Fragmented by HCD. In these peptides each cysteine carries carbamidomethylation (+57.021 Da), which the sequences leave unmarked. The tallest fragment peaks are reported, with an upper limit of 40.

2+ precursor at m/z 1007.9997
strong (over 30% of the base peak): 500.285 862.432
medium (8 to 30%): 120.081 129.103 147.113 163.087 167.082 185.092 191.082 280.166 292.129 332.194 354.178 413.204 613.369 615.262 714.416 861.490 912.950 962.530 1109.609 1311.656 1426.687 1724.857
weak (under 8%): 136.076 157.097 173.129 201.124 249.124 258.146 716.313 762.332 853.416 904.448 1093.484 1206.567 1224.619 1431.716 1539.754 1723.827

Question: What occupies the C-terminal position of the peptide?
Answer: Lysine, symbol K.

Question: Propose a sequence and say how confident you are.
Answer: [Carbamyl]-FTPSLDSDFTFTLPAGQK
Match confidence: almost certain
Close rivals: none found

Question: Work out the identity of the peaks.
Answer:
120.08	immonium F
129.10	y_1-H2O
147.11	y_1
157.10	internal-PS-CO
163.09	a_1
167.08	internal-PS-H2O
173.13	internal-SL-CO
185.09	internal-PS
191.08	b_1
201.12	internal-SL
249.12	internal-FT
258.15	y_2-NH3
292.13	b_2
332.19	y_3
354.18	internal-PAGQ
413.20	internal-PSLD
500.29	y_5
613.37	y_6
615.26	internal-PSLDSD
714.42	y_7
853.42	y_16-H2O 2+
861.49	y_8
862.43	y_16 2+
904.45	y_17-NH3 2+
912.95	y_17 2+
962.53	y_9
1109.61	y_10
1224.62	y_11
1311.66	y_12
1426.69	y_13
1539.75	y_14
1723.83	y_16

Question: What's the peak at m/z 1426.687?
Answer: m/z 1426.687 represents y_13, namely the last 13 residues (DSDFTFTLPAGQK), charge 1+.

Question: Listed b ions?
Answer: b1 and b2.